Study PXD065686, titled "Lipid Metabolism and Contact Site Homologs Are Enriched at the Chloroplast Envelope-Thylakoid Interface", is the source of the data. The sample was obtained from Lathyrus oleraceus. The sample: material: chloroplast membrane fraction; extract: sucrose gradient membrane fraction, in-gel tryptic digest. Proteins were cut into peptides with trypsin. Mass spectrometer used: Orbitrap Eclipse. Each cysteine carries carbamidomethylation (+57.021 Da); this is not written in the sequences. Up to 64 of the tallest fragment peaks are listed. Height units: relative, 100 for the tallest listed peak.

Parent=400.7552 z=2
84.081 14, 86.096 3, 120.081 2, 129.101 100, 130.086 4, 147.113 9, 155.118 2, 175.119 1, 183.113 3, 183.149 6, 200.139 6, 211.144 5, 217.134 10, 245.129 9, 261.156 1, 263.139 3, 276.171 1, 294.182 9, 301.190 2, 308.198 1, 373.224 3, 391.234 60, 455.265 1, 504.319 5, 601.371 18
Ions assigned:
| m/z | ion |
|---|---|
| 147.113 | y1+ +K |
| 294.182 | y2+ +F |
| 391.234 | y3+ +P |
| 504.319 | y4+ +L |
| 601.371 | y5+ +P |
| 301.190 | y5++ |
| 200.139 | b2+ +AK |
| 129.101 | y1-H2O+ |
| 130.086 | y1-NH3+ |
| 276.171 | y2-H2O+ |
| 373.224 | y3-H2O+ |
| 183.113 | b2-NH3+ |
| 183.149 | internal PL-CO |
| 211.144 | internal PL |
| 217.134 | internal PF-CO |
| 245.129 | internal PF |
| 308.198 | internal PLP |
| 455.265 | internal PLPF |
| 84.081 | immonium K-NH3 |
| 86.096 | immonium L/I |
| 120.081 | immonium F |
Best hit: AKPLPFK (99%)
Formula: C40H65N9O8
Error: +0.3 ppm
Measured neutral mass: 799.496 Da